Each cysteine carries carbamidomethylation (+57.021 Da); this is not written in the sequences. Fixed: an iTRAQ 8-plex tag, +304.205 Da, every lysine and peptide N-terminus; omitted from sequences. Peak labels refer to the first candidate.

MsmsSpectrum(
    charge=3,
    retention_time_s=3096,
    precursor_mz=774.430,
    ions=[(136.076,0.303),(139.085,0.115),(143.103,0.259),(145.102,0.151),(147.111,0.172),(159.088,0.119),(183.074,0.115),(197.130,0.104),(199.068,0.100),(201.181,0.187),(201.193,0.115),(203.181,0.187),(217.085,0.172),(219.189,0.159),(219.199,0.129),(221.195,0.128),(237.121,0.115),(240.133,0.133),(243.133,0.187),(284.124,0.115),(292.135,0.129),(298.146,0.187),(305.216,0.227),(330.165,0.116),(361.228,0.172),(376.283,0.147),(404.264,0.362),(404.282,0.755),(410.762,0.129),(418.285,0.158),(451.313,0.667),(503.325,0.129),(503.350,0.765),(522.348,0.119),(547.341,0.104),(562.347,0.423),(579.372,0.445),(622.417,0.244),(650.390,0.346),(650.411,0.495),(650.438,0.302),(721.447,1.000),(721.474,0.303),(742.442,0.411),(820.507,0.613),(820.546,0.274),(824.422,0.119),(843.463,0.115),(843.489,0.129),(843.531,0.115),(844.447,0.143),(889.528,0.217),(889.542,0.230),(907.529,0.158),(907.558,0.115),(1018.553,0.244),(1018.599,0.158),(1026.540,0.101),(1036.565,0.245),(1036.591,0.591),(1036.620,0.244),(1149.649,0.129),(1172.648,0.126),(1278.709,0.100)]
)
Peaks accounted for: 136.076 is Y immonium | 243.133 is internal-EL | 330.165 is internal-SEL | 376.283 is a1 | 404.282 is b1 | 451.313 is y1 | 503.350 is b2 | 562.347 is y2-NH3 | 579.372 is y2 | 622.417 is a3 | 650.411 is b3 | 721.447 is b4 | 742.442 is y3 | 820.507 is b5 | 843.489 is y4 | 889.542 is b6-H2O | 907.558 is b6 | 1018.599 is b7-H2O | 1026.540 is y6-NH3 | 1036.591 is b7 | 1278.709 is b9
Suggested sequence: VVFAVSELEEATYQK (prob. 99%)
PTMs: only the fixed ones
Elemental formula: C92[13C]14H169N23[15N]2O32
Calculated monoisotopic mass: 2320.2776 Da
Explained intensity: 52%
Backbone bonds with an ion: 12 of 14
Protein match: Macro domain-containing protein (GDAP2, A0ABI7Z2V0)
Protein positions: 254-268
Taxon: Felis catus
Neutral mass: 2320.268 Da
Order taken from the database: L8-E9, E10-A11

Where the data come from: The sample originates from Felis catus. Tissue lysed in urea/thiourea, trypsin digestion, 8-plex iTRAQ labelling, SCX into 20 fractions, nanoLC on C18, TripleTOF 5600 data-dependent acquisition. Conditions of this sample: time: 7 days post-infection. Proteins were cut into peptides with trypsin. Run on TripleTOF 5600.